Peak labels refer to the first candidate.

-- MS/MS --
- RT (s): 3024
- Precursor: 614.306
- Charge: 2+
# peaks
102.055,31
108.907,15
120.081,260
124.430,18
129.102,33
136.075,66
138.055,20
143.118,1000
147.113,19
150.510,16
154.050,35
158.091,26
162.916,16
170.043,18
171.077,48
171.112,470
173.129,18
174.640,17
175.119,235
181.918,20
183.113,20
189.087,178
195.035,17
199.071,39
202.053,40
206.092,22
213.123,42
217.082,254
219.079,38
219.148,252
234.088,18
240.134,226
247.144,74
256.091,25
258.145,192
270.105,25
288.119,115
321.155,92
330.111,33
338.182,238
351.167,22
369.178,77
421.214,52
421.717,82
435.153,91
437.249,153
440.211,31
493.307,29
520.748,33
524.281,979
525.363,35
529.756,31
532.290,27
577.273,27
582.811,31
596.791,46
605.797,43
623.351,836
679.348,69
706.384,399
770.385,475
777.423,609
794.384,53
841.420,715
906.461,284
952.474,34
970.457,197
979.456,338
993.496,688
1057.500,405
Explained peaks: imm E = 102.06 | imm Y = 136.08 | a2 = 143.12 | y1-NH3 = 158.09 | b2 = 171.11 | y1 = 175.12 | internal SE-CO = 189.09 | internal SE-H2O = 199.07 | internal SE = 217.08 | internal AM(ox) = 219.08 | b3-H2O = 240.13 | b3 = 258.15 | internal SEA-H2O = 270.11 | internal SEA = 288.12 | y2-NH3 = 321.16 | y2 = 338.18 | b4-H2O = 369.18 | y7 2+ = 421.21 | internal SEAM(ox) = 435.15 | y3 = 437.25 | b5-H2O = 440.21 | y4 = 524.28 | y10-NH3 2+ = 577.27 | prec-NH3 2+ = 605.80 | y5 = 623.35 | y6-CH4SO = 706.38 | y6 = 770.39 | y7-CH4SO = 777.42 | y7 = 841.42 | y8-CH4SO = 906.46 | y8 = 970.46 | y9-CH4SO = 993.50 | y9 = 1057.50
ID: GLSEAM(ox)VSVYR, 99%
Formula: C52H86N14O18S | Calculated mass: 1226.5965 Da | Intensity explained: 83% | Backbone bonds with an ion: 9 of 10 | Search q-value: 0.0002 | From protein: Dynein, axonemal, heavy chain 3, isoform D (Dnah3, Q9VZ77) | Measured neutral mass: 1226.597 Da | Order not shown by the fragments: G1-L2

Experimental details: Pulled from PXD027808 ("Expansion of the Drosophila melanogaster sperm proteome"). The sample was prepared from Drosophila melanogaster. The sample was digested using trypsin. These spectra were measured on Q Exactive.